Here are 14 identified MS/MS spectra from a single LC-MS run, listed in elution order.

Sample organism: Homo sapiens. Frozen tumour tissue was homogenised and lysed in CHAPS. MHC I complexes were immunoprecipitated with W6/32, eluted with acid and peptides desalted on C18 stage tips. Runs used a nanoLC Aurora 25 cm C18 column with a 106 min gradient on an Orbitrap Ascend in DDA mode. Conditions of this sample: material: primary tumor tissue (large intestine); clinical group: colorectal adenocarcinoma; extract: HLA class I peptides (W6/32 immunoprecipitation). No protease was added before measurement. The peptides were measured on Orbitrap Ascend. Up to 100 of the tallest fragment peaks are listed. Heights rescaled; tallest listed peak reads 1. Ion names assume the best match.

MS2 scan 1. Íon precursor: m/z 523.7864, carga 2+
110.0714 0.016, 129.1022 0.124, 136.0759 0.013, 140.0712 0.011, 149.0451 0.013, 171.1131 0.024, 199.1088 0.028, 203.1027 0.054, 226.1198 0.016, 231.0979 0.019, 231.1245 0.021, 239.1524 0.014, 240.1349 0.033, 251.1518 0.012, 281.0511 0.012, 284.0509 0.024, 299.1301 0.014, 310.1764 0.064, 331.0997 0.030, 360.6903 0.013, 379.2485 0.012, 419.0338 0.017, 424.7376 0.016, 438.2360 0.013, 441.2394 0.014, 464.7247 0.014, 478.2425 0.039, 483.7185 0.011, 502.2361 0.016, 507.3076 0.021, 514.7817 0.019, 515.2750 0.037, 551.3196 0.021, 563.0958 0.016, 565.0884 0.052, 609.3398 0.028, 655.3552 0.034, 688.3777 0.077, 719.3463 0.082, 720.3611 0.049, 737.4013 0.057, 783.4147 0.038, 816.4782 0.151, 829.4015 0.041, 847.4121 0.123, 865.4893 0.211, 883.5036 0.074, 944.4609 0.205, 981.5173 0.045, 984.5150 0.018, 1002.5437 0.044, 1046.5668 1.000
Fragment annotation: 1046.5668: precursor; 865.4893: b7; 816.4782: y6; 688.3777: y5; 310.1764: y2; 737.4013: b6; 203.1027: a2; 478.2425: b4-H2O; 515.2750: precursor-NH3++; 609.3398: b5; 507.3076: internal KHLQ; 551.3196: y4; 514.7817: precursor-H2O++; 231.0979: b2; 110.0714: Imm-H; 424.7376: b7-NH3++; 136.0759: Imm-Y; 360.6903: b6-NH3++; 438.2360: y3; 379.2485: internal KHL
Possible sequences: {"TEKHLQKY": "99%"}

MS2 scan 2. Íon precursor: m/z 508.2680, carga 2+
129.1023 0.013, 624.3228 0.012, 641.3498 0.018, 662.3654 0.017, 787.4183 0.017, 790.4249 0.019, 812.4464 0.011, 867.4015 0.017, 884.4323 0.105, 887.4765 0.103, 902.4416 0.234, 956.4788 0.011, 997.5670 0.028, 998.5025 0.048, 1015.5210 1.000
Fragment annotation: 1015.5210: precursor; 884.4323: b7; 641.3498: b5; 867.4015: b7-NH3; 624.3228: b5-NH3
Possible sequences: {"REQARQDL": "90%"}

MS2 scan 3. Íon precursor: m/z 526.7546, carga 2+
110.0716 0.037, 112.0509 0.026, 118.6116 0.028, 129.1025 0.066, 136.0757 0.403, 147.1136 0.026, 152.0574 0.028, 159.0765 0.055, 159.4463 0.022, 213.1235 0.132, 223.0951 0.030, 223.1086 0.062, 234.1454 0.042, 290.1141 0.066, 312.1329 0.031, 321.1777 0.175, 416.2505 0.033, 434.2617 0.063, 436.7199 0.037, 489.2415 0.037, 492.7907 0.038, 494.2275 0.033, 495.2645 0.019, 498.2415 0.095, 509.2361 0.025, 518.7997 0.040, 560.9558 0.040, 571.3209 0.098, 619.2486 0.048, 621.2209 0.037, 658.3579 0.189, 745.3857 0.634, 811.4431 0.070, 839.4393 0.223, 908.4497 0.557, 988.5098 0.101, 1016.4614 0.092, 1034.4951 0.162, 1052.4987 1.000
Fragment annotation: 1052.4987: precursor; 745.3857: y7; 908.4497: y8; 136.0757: Imm-Y; 658.3579: y6; 321.1777: y3; 571.3209: y5; 498.2415: y9++; 129.1025: y1-H2O; 290.1141: b3-H2O; 434.2617: y4; 619.2486: b6; 234.1454: y2; 489.2415: y9-H2O++; 110.0716: Imm-H; 416.2505: y4-H2O; 312.1329: internal SSH; 147.1136: y1
Possible sequences: {"GSYSSHISSK": "99%"}

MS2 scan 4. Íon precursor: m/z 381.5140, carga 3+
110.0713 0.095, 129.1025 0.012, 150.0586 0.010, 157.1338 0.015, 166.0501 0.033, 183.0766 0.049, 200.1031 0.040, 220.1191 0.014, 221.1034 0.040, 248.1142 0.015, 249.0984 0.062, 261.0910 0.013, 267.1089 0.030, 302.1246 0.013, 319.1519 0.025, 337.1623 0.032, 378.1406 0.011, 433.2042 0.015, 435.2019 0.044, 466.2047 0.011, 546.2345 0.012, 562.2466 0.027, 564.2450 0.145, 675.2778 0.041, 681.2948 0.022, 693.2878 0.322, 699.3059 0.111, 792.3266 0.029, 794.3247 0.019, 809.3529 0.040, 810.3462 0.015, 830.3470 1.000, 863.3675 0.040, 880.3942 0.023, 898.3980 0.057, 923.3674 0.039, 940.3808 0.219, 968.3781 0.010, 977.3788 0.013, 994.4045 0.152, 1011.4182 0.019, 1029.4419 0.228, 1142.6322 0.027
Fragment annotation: 830.3470: y6; 693.2878: y5; 1029.4419: y8; 564.2450: y4; 110.0713: Imm-H; 249.0984: internal HE-H2O; 435.2019: y3; 675.2778: y5-H2O; 200.1031: internal AQ; 337.1623: internal AQH; 267.1089: internal HE; 157.1338: a2; 261.0910: y2-H2O; 546.2345: y4-H2O; 466.2047: internal AQHE; 150.0586: y1
Possible sequences: {"IAQHEEREM": "99%"}

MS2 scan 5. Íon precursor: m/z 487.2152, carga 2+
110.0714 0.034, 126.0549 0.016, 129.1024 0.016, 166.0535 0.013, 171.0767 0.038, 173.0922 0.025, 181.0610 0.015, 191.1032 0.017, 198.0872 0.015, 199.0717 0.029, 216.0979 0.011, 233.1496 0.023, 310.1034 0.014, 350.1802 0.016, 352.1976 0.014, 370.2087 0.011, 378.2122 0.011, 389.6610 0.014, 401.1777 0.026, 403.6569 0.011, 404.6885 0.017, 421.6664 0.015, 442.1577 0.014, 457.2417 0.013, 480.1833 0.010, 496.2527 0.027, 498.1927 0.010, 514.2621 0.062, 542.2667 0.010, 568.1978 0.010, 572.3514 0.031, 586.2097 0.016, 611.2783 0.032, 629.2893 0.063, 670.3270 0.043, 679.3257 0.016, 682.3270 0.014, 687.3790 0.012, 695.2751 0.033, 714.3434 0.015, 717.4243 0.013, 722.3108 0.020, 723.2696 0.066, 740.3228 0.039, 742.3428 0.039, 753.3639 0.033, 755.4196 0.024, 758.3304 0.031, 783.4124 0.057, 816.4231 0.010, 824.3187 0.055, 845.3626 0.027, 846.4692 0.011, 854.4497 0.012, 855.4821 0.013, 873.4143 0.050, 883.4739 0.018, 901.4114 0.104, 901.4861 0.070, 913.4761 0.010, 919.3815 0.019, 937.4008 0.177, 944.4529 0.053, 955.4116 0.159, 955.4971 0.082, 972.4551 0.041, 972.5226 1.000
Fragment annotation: 723.2696: b7-H2O; 629.2893: y6; 514.2621: y5; 824.3187: b8-H2O; 740.3228: y7-H2O; 110.0714: Imm-H; 611.2783: y6-H2O; 758.3304: y7; 199.0717: b2-NH3; 845.3626: y8; 496.2527: y5-H2O; 233.1496: y2; 586.2097: b6-H2O; 421.6664: b8++; 198.0872: b2-H2O; 352.1976: y3-H2O; 442.1577: b4-H2O; 457.2417: y4; 216.0979: b2; 370.2087: y3
Possible sequences: {"QSEDGSHTL": "99%"}

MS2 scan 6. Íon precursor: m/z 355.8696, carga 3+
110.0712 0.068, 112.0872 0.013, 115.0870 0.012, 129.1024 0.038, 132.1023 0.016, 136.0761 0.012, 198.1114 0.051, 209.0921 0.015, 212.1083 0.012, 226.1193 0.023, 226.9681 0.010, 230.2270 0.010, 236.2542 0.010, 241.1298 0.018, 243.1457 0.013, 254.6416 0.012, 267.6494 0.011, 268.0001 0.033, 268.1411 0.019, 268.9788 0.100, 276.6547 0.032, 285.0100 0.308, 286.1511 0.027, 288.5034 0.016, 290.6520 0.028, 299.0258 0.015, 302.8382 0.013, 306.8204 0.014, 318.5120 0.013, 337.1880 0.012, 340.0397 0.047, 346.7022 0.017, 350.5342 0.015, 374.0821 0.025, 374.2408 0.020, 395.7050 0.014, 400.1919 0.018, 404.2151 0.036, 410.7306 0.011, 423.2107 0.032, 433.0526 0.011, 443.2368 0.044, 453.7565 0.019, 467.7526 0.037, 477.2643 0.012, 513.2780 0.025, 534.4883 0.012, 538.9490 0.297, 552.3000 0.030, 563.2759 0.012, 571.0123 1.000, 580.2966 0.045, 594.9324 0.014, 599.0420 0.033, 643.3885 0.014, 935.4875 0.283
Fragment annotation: 110.0712: Imm-H; 467.7526: b7++; 423.2107: b3; 286.1511: b2; 513.2780: y4-NH3; 268.1411: b2-H2O; 346.7022: b5++; 132.1023: y1; 643.3885: y5; 112.0872: Imm-R-NH3; 212.1083: b3++; 410.7306: b6++
Possible sequences: {"REHIRQNL": "90%"}

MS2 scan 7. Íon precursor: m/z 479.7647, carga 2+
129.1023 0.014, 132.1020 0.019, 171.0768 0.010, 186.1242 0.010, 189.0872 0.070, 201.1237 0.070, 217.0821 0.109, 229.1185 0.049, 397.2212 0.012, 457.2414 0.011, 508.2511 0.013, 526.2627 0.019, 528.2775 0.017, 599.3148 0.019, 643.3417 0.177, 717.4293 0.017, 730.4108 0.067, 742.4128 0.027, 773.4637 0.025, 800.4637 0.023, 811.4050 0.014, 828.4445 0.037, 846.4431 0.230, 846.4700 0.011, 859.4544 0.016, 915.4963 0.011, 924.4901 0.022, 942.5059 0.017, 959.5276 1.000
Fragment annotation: 201.1237: a2; 730.4108: y7; 229.1185: b2; 132.1020: y1; 859.4544: y8
Possible sequences: {"VEAEKQAAL": "85%"}

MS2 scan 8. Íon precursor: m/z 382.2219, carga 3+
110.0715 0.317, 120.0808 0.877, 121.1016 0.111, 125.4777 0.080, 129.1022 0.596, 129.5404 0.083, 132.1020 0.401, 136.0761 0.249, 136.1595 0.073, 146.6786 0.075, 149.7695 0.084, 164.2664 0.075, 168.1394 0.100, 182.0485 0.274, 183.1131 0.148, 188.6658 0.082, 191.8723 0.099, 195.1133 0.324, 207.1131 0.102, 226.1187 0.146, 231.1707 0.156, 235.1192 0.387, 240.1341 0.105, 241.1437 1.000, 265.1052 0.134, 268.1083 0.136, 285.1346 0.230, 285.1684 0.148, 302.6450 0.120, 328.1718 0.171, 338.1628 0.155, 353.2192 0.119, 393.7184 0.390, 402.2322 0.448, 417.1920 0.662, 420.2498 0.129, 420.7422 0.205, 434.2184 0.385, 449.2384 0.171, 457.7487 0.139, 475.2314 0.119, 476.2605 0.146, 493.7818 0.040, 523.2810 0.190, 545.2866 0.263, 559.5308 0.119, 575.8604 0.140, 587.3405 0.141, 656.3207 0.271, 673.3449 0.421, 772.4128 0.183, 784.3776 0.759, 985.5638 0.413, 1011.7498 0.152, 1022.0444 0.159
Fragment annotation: 417.1920: b3; 673.3449: b5; 132.1020: y1; 393.7184: b6++; 656.3207: b5-NH3; 545.2866: b4; 328.1718: b5-H2O++; 449.2384: b7-NH3++; 231.1707: y2; 457.7487: b7++
Possible sequences: {"REMKQLQVL": "99%"}

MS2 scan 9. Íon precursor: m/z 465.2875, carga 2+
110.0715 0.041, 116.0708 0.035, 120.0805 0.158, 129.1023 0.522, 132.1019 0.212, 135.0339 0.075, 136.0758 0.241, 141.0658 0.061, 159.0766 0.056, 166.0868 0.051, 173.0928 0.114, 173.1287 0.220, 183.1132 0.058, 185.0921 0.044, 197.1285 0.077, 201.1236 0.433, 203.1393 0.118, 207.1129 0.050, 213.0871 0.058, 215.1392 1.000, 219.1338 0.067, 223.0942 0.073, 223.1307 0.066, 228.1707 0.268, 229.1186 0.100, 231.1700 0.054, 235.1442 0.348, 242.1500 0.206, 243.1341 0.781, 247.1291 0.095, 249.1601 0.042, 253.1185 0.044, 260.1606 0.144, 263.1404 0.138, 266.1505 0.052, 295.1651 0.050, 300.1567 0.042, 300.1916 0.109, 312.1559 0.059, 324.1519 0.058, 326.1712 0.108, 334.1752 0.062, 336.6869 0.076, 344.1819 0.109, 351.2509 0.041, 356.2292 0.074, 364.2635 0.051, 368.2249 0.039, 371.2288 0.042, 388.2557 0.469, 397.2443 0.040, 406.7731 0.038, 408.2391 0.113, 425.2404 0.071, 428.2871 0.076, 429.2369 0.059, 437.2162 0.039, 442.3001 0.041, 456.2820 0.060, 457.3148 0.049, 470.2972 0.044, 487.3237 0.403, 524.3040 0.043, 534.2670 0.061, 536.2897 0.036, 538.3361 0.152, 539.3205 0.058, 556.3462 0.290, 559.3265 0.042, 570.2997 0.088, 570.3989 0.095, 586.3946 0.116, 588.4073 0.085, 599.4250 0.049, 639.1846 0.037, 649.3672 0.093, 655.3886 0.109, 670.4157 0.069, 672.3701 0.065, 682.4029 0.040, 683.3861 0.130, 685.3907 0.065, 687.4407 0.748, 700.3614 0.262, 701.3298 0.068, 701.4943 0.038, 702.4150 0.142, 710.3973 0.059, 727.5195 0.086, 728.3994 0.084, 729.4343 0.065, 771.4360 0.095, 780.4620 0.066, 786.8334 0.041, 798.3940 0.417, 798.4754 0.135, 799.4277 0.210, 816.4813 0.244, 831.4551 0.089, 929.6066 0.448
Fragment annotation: 215.1392: a2; 243.1341: b2; 687.4407: y6; 388.2557: y3; 487.3237: y4; 816.4813: y7; 132.1019: y1; 242.1500: y2-H2O; 260.1606: y2; 798.4754: b7; 586.3946: y5; 300.1916: internal TVV; 344.1819: b3; 326.1712: b3-H2O; 428.2871: internal TVVK; 356.2292: internal VKQ; 425.2404: b4-H2O; 670.4157: b6; 780.4620: b7-H2O; 456.2820: precursor-H2O++; 429.2369: internal ETVV; 470.2972: y4-NH3; 524.3040: b5-H2O; 371.2288: y3-NH3
Possible sequences: {"IETVVKQL": "99%"}

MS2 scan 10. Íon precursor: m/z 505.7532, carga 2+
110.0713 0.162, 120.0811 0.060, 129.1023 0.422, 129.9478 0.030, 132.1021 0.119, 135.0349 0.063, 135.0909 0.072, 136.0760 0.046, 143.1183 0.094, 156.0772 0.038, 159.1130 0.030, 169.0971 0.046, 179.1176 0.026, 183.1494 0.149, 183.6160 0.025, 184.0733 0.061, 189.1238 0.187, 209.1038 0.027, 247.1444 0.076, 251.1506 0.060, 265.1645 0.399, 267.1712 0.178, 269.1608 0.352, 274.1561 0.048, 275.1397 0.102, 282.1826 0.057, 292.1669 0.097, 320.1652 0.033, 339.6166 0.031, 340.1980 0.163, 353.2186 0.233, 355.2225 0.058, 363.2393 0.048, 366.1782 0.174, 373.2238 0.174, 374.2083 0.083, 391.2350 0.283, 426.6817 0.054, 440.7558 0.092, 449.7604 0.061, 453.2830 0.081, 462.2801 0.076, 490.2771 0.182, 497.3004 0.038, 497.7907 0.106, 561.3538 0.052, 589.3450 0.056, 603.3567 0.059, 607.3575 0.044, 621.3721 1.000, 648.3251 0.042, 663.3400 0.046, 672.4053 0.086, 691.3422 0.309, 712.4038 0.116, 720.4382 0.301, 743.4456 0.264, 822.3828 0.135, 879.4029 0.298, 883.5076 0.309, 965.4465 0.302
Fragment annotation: 691.3422: b6; 879.4029: b8; 189.1238: y2; 366.1782: b3; 110.0713: Imm-H; 822.3828: b7; 132.1021: y1; 320.1652: y3
Possible sequences: {"VEHPVEMGL": "95%"}
Likely co-fragmented peptide: KYVPAIAHL (2+), giving 269.1608: y2; 292.1669: b2; 340.1980: y3; 391.2350: b3; 453.2830: y4; 621.3721: y6; 672.4053: b6; 720.4382: y7; 743.4456: b7; 883.5076: y8

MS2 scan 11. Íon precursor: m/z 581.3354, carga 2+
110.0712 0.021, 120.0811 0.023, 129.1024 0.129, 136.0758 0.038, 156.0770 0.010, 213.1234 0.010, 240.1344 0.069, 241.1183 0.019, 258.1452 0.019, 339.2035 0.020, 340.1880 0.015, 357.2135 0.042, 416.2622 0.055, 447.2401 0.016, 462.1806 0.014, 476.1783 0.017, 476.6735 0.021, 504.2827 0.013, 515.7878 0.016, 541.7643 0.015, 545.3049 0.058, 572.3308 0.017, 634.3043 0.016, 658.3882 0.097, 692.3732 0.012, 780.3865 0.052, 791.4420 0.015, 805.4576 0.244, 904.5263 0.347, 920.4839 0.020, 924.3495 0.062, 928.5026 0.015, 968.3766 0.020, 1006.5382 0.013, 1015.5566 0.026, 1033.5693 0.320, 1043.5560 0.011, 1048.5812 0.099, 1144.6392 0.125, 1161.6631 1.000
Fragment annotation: 1161.6631: precursor; 904.5263: y7; 1033.5693: y8; 805.4576: y6; 658.3882: y5; 240.1344: b2-H2O; 545.3049: y4; 416.2622: y3; 357.2135: b3; 1015.5566: y8-H2O; 120.0811: Imm-F; 339.2035: b3-H2O; 258.1452: b2; 241.1183: b2-NH3; 572.3308: precursor-H2O++; 515.7878: b8++; 340.1880: b3-NH3; 504.2827: b4
Possible sequences: {"KEVFLEQRL": "99%"}

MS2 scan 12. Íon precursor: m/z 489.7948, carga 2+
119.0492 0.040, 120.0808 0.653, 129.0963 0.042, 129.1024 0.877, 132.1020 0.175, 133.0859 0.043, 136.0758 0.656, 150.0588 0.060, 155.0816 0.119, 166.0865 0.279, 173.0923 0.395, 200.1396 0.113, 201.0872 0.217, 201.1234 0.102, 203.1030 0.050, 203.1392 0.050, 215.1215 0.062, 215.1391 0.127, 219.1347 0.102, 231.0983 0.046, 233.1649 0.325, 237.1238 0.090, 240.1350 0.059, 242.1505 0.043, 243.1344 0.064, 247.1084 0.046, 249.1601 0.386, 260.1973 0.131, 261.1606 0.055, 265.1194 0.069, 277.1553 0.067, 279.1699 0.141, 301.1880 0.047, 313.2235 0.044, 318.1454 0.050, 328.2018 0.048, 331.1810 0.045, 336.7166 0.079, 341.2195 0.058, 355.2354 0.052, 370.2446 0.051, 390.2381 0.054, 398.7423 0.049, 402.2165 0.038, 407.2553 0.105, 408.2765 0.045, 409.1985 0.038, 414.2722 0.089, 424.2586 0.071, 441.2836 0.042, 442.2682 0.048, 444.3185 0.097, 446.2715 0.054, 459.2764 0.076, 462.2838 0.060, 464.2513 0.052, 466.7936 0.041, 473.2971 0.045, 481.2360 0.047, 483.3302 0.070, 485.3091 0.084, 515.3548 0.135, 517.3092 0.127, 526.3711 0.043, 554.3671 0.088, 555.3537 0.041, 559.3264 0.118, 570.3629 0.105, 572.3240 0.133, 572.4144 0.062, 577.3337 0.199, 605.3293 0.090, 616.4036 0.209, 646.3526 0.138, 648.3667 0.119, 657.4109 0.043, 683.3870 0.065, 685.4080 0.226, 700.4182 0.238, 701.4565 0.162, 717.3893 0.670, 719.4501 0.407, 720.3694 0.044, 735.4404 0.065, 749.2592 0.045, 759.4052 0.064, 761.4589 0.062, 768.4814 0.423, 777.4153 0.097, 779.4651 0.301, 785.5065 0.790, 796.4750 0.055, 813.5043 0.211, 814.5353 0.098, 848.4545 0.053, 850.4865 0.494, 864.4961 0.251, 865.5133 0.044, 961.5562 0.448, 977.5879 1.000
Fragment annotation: 785.5065: a8; 120.0808: Imm-F; 850.4865: y8; 719.4501: y7; 166.0865: y1; 700.4182: b7; 813.5043: b8; 279.1699: y2; 407.2553: b8++; 459.2764: b4; 683.3870: b7-NH3; 796.4750: b8-NH3; 261.1606: y2-H2O; 398.7423: b8-NH3++; 331.1810: b3
Possible sequences: {"KMAKAGLLF": "99%"}
Likely co-fragmented peptide: AEYTAKIAL (2+), giving 132.1020: y1; 201.0872: b2; 203.1392: y2; 444.3185: y4; 515.3548: y5; 616.4036: y6; 777.4153: b7; 779.4651: y7; 848.4545: b8

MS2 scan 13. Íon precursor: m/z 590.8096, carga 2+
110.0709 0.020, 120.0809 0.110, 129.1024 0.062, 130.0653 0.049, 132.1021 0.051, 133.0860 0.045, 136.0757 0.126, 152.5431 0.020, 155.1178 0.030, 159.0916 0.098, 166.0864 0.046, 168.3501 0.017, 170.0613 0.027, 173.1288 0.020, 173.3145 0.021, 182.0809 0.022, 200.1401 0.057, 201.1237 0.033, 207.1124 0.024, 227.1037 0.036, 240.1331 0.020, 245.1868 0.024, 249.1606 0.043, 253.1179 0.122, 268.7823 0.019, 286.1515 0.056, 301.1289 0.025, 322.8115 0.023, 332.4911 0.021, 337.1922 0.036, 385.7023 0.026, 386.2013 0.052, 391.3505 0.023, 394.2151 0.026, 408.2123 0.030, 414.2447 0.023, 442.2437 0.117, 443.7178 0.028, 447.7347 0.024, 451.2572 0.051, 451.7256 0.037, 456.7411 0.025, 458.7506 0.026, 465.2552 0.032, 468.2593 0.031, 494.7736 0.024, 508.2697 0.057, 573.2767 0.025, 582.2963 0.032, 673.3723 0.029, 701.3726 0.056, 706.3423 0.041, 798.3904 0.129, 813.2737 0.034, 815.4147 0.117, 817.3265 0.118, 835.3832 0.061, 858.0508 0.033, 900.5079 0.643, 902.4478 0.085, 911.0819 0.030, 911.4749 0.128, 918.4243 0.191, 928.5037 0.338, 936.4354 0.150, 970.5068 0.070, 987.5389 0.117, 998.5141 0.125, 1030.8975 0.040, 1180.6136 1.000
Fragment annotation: 1180.6136: precursor; 900.5079: a7; 928.5037: b7; 798.3904: b6-NH3; 911.4749: b7-NH3; 998.5141: b8-NH3; 253.1179: y2; 815.4147: b6; 120.0809: Imm-F; 159.0916: Imm-W; 508.2697: b8++; 286.1515: b2; 701.3726: b5; 166.0864: y1; 582.2963: precursor-NH3++; 408.2123: b6++; 414.2447: b3
Possible sequences: {"REKTWNISF": "99%"}

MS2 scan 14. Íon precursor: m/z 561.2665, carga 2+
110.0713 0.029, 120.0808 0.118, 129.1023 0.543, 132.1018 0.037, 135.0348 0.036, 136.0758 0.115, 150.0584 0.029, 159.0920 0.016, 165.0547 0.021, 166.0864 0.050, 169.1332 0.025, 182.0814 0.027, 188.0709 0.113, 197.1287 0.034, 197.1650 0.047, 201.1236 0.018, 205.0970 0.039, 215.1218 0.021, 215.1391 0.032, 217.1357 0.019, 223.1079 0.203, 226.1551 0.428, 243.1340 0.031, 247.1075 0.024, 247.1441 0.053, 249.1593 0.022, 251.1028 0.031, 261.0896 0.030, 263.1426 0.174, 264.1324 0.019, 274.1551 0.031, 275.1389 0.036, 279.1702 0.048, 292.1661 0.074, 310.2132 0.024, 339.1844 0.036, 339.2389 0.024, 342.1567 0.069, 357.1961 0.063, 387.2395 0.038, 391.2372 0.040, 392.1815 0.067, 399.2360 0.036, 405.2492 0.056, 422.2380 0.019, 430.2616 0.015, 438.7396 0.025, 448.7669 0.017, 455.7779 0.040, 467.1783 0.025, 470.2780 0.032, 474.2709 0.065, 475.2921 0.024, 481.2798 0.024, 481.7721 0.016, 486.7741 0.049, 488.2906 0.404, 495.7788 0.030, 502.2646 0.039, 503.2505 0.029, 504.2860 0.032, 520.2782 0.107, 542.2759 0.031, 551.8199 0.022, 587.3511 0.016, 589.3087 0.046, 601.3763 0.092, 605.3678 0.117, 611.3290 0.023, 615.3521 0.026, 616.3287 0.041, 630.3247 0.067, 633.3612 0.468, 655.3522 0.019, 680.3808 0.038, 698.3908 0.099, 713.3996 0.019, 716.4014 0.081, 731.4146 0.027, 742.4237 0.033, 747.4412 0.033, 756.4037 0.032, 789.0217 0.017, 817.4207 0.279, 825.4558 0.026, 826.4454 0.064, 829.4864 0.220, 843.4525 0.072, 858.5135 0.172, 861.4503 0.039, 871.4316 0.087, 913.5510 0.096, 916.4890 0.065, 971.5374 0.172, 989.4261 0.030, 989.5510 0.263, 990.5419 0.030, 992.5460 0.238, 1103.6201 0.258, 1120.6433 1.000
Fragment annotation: 223.1079: a2; 136.0758: Imm-Y; 871.4316: y7; 342.1567: y2; 205.0970: y1; 756.4037: y6; 251.1028: b2; 542.2759: y4; 110.0713: Imm-H; 467.1783: b4; 655.3522: y5; 159.0920: Imm-W
Possible sequences: {"SYDTITVHW": "90%"}
Likely co-fragmented peptide: KYLDIPKML (2+), giving 132.1018: y1; 263.1426: y2; 292.1661: b2; 391.2372: y3; 405.2492: b3; 488.2906: y4; 520.2782: b4; 601.3763: y5; 633.3612: b5; 716.4014: y6; 829.4864: y7; 858.5135: b7; 989.5510: b8; 992.5460: y8